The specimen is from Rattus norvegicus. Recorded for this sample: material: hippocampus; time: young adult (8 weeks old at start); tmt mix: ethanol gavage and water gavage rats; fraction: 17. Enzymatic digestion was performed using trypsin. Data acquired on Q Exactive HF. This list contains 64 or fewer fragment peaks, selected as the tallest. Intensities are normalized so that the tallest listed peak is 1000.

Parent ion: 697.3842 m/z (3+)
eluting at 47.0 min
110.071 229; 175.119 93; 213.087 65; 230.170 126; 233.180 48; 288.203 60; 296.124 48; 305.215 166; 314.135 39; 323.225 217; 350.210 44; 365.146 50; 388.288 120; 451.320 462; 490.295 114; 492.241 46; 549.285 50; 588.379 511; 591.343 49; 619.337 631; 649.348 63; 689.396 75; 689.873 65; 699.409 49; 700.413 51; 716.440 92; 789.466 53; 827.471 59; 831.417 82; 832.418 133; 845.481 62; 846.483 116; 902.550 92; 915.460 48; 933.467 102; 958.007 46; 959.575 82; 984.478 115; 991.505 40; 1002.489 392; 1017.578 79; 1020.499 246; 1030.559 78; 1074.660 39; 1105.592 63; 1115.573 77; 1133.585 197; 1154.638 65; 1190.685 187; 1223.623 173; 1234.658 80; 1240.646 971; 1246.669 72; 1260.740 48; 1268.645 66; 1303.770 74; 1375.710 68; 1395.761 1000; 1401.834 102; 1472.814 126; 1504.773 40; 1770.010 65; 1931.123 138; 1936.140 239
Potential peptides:
1. [+304.2071]-GQEPDTSLLEQHK[+304.2071] (0.99)
Modified residues: a TMTpro tag on the N-terminus and a TMTpro tag on K13; Formula: C78[13C]14H150N20[15N]4O30; Calculated monoisotopic mass: 2089.1301 Da; Error: +0.3 ppm; Bond coverage: 7 of 12; Organism: Rattus norvegicus; Observed mass: 2089.131 Da; Order taken from the database: G1-Q2, P4-D5, T6-L9
Ion assignments: b_3 (619.337), y_2 (588.379), y_1 (451.320), imm. H (110.071), tag ion (305.215), b_2 (490.295), y_3 (716.440), b_5 (831.417), y_4 (845.481), y_4-H2O (827.471), a_3 (591.343), y_3-NH3 (699.409), int PDT-H2O (296.124), y_3-NH3 2+ (350.210), int PDT (314.135)